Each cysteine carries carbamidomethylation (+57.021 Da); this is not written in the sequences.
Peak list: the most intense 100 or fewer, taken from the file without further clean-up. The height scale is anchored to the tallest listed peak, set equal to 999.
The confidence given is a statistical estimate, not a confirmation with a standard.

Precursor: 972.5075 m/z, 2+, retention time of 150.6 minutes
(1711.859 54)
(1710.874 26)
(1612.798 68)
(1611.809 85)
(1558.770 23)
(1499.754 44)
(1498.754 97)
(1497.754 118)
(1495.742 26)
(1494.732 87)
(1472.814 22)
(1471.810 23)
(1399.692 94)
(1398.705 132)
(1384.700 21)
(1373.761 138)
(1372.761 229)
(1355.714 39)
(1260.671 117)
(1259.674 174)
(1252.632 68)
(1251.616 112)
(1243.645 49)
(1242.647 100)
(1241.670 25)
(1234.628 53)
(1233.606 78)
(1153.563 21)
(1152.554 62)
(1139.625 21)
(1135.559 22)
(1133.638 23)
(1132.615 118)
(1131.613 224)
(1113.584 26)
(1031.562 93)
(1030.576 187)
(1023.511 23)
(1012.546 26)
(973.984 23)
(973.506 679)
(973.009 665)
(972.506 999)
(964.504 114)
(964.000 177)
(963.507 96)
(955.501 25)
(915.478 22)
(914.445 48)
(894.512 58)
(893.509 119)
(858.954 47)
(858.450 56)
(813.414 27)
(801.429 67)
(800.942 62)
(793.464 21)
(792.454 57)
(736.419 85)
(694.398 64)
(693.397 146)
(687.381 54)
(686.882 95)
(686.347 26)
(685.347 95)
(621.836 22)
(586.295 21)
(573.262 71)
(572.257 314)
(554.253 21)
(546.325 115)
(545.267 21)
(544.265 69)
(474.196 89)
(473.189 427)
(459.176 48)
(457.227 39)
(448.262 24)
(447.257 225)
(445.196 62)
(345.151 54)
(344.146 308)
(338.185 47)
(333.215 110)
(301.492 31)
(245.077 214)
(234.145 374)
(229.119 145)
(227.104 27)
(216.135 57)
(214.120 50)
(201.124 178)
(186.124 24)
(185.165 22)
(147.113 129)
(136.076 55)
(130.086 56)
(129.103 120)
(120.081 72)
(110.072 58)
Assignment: DIDEVLQTHTVFVNVSK
Est. probability: 99%
Other possibilities: none found
Formula: C86H138N22O29
Theoretical neutral mass: 1943.0000 Da
Mass error: +0.2 ppm
Share of listed intensity explained: 90%
Bonds covered: 15 of 16
Protein: Ribosome maturation protein SBDS (SBDS, Q5ZIY4)
Residues: 46-62
Species: Gallus gallus
Precursor neutral mass: 1943.000 Da
Order taken from the database: D1-I2
Peak labels:
m/z 147.11: y1
m/z 234.15: y2
m/z 333.22: y3
m/z 447.26: y4
m/z 546.33: y5
m/z 693.40: y6
m/z 792.45: y7
m/z 893.51: y8
m/z 1030.58: y9
m/z 1131.61: y10
m/z 1259.67: y11
m/z 1372.76: y12
m/z 686.88: y12(2+)
m/z 1471.81: y13
m/z 736.42: y13(2+)
m/z 800.94: y14(2+)
m/z 858.45: y15(2+)
m/z 229.12: b2
m/z 344.15: b3
m/z 473.19: b4
m/z 572.26: b5
m/z 685.35: b6
m/z 813.41: b7
m/z 914.45: b8
m/z 1152.55: b10
m/z 1251.62: b11
m/z 1398.71: b12
m/z 1497.75: b13
m/z 1611.81: b14
m/z 1710.87: b15
m/z 129.10: y1-H2O
m/z 130.09: y1-NH3
m/z 216.14: y2-H2O
m/z 1012.55: y9-H2O
m/z 1241.67: y11-H2O
m/z 1242.65: y11-NH3
m/z 621.84: y11-NH3(2+)
m/z 1355.71: y12-NH3
m/z 554.25: b5-H2O
m/z 1233.61: b11-H2O
m/z 201.12: a2
m/z 445.20: a4
m/z 544.27: a5
m/z 963.51: parent-H2O(2+)
m/z 964.00: parent-NH3(2+)
m/z 972.51: parent(2+)
m/z 186.12: internal VN-CO
m/z 214.12: internal VN
m/z 245.08: internal DE
m/z 338.19: internal HTV
m/z 457.23: internal IDEV
m/z 110.07: immonium H
m/z 120.08: immonium F
m/z 345.15: b3 isotope
m/z 448.26: y4 isotope
m/z 474.20: b4 isotope
m/z 545.27: a5 isotope
m/z 573.26: b5 isotope
m/z 686.35: b6 isotope
m/z 687.38: y12(2+) isotope
m/z 694.40: y6 isotope
m/z 793.46: y7 isotope
m/z 858.95: y15(2+) isotope
m/z 894.51: y8 isotope
m/z 964.50: parent-NH3(2+) isotope
m/z 973.01: parent(2+) isotope
m/z 973.51: parent(2+) 2nd isotope
m/z 1132.62: y10 isotope
m/z 1153.56: b10 isotope
m/z 1243.65: y11-NH3 isotope
m/z 1260.67: y11 isotope
m/z 1373.76: y12 isotope
m/z 1472.81: y13 isotope
m/z 1498.75: b13 isotope
m/z 1499.75: b13 2nd isotope

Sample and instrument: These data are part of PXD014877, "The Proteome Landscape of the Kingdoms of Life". The sample: organism: Gallus gallus; fraction: high-pH fraction 7. The enzyme used for digestion was trypsin. Run on Q Exactive, fragmented with HCD.